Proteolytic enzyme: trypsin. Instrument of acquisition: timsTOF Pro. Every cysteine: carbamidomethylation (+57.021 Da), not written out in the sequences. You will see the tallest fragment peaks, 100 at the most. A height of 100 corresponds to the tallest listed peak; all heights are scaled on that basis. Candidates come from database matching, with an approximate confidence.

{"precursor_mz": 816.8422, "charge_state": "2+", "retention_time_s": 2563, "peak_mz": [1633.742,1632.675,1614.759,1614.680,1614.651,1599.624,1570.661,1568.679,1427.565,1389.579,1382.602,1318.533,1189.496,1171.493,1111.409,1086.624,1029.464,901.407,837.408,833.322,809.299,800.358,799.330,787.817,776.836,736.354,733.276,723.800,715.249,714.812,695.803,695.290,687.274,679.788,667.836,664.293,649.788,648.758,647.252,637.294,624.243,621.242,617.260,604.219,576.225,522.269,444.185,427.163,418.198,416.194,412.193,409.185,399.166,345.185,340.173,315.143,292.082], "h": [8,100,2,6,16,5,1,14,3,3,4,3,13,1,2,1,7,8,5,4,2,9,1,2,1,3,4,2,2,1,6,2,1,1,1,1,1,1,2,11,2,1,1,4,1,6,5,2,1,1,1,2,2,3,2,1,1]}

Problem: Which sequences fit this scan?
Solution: WGAECQTYDLSM[+15.9949]R [99%]

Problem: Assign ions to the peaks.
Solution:
315.143	b3
345.185	y3-CH4SO
409.185	y3
416.194	a4
444.185	b4
522.269	y4
576.225	a5
604.219	b5
637.294	y5
695.290	y11^2+
715.249	b6-NH3
723.800	y12^2+
800.358	y6
833.322	b7
837.408	y7-CH4SO
901.407	y7
1029.464	y8
1111.409	b9
1171.493	y9-H2O
1189.496	y9
1318.533	y10
1382.602	y12-CH4SO
1389.579	y11
1632.675	precursor

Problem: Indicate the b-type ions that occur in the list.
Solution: b3, b4, b5, b7 and b9.

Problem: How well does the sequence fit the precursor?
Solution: That is an error of -0.6 ppm, since the calculated m/z is 816.8427.

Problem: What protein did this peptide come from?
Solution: LOW QUALITY PROTEIN: vitellogenin 3, phosvitinless (vtg3, A0A9Q9YLM5, Cyprinus carpio), residues 1141 to 1153 (not unique: other genes encoding it, 19).

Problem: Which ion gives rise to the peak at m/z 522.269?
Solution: The ion y4 accounts for m/z 522.269: the last 4 residues (LSMR), charge 1+.